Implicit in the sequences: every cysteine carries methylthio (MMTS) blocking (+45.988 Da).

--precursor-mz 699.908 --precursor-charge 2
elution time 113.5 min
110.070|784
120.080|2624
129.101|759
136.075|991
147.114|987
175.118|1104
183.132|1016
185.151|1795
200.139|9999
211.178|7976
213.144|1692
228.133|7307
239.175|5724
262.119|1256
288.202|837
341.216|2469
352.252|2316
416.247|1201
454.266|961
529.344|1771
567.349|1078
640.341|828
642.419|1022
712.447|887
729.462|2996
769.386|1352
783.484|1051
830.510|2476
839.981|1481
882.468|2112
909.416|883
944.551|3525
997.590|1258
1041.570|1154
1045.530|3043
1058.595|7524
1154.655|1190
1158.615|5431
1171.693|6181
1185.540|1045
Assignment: NILNNTSILQIR - 99%
Modified residues: none; Backbone bonds with an ion: 9 of 11; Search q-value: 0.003; Measured neutral mass: 1397.801 Da; Order not fixed by the main ion series: N1-I2, L9-Q10
Fragment assignments:
110.070|784 [?]
120.080|2624 [?]
129.101|759 [?]
136.075|991 [?]
147.114|987 [?]
175.118|1104 [y_1]
183.132|1016 [?]
185.151|1795 [?]
200.139|9999 [a_2]
211.178|7976 [?]
213.144|1692 [?]
228.133|7307 [b_2]
239.175|5724 [?]
262.119|1256 [?]
288.202|837 [y_2]
341.216|2469 [b_3]
352.252|2316 [?]
416.247|1201 [?]
454.266|961 [?]
529.344|1771 [y_4]
567.349|1078 [?]
640.341|828 [?]
642.419|1022 [y_5]
712.447|887 [y_6-NH3]
729.462|2996 [y_6]
769.386|1352 [?]
783.484|1051 [?]
830.510|2476 [y_7]
839.981|1481 [?]
882.468|2112 [?]
909.416|883 [?]
944.551|3525 [y_8]
997.590|1258 [?]
1041.570|1154 [y_9-NH3]
1045.530|3043 [?]
1058.595|7524 [y_9]
1154.655|1190 [y_10-NH3]
1158.615|5431 [?]
1171.693|6181 [y_10]
1185.540|1045 [?]

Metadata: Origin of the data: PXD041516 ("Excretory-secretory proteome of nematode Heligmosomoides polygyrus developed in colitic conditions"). Sampled organism(s): Heligmosomoides polygyrus bakeri. The study compares the excretory-secretory proteins of Heligmosomoides polygyrus bakeri fourth-stage larvae, males and females, that developed in mice with dextran sulphate sodium-induced colitis or in untreated control mice. Larvae were collected six days after infection, cultured by sex, and their secreted proteins identified by LC-MS/MS. Experimental condition: material: excretory-secretory products; time: L4 stage (6 days post infection). Peptides were produced with trypsin as the protease. The instrument in this experiment was LTQ Orbitrap Elite.